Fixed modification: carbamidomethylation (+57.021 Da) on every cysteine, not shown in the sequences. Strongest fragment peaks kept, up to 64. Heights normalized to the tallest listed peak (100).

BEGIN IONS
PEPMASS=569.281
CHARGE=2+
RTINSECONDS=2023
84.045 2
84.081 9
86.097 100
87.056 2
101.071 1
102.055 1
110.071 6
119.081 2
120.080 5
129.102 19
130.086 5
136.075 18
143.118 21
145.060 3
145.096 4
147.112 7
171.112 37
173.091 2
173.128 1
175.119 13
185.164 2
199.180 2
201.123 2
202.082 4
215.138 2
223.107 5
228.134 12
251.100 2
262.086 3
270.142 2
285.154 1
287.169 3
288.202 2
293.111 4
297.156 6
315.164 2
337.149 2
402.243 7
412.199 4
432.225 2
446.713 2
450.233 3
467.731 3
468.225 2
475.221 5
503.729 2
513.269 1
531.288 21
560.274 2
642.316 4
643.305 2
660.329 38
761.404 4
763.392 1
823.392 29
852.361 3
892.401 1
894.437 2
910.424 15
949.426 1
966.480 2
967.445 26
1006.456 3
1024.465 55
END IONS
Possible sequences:
* LGGSYEENLR (confident, 99%)
Mods: none | Intensity explained: 82% | Bonds covered: 9 of 9 | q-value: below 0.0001 | Stretches of unproven order: none
Matched peaks:
| m/z | ion |
|---|---|
| 84.045 | immonium E-H2O |
| 86.097 | immonium L/I |
| 87.056 | immonium N |
| 102.055 | immonium E |
| 136.075 | immonium Y |
| 143.118 | a2 |
| 145.060 | internal GS |
| 171.112 | b2 |
| 175.119 | y1 |
| 202.082 | internal GGS |
| 223.107 | internal SY-CO |
| 228.134 | b3 |
| 251.100 | internal SY |
| 287.169 | a4 |
| 288.202 | y2 |
| 293.111 | internal YE |
| 297.156 | b4-H2O |
| 315.164 | b4 |
| 402.243 | y3 |
| 412.199 | y6²⁺ |
| 446.713 | y7-H2O²⁺ |
| 475.221 | y8-H2O²⁺ |
| 503.729 | y9-H2O²⁺ |
| 531.288 | y4 |
| 560.274 | p-H2O²⁺ |
| 642.316 | y5-H2O |
| 643.305 | y5-NH3 |
| 660.329 | y5 |
| 823.392 | y6 |
| 910.424 | y7 |
| 949.426 | y8-H2O |
| 967.445 | y8 |
| 1006.456 | y9-H2O |
| 1024.465 | y9 |

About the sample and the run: The sample derives from Nasonia vitripennis. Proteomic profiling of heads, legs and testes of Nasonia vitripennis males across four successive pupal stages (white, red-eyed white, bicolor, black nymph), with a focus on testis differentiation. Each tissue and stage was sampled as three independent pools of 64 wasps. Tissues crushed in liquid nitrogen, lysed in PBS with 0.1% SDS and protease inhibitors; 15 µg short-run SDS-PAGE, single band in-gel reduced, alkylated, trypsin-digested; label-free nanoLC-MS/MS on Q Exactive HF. Digestion was done with trypsin. MS/MS acquired on Q Exactive HF.